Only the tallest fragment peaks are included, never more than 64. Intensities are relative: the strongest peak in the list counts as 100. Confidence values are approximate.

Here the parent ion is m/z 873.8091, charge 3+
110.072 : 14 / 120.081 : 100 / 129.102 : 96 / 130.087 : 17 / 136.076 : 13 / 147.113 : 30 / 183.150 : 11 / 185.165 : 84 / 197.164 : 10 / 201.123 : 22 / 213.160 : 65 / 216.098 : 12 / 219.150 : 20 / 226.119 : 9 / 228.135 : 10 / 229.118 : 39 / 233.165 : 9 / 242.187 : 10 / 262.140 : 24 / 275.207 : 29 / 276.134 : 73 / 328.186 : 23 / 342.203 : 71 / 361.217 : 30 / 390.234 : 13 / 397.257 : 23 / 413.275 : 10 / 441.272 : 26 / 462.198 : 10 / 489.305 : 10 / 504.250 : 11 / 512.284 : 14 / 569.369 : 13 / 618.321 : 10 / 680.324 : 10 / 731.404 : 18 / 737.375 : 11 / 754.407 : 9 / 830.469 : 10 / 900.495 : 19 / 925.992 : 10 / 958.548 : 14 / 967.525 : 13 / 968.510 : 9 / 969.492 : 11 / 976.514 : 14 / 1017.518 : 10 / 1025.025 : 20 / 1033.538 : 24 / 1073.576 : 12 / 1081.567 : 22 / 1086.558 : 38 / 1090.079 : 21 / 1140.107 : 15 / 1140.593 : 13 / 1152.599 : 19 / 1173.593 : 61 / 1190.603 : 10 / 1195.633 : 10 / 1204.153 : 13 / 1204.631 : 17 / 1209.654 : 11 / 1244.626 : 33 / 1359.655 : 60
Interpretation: no confident match
Measured neutral mass: 2618.405 Da

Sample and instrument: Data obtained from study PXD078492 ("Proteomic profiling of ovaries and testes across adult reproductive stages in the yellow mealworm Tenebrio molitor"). The sample was obtained from Tenebrio molitor. The sample: material: ovary; time: 1 days post-eclosion. Digested with trypsin. The measurements used Q Exactive HF as the mass spectrometer and HCD for fragmentation.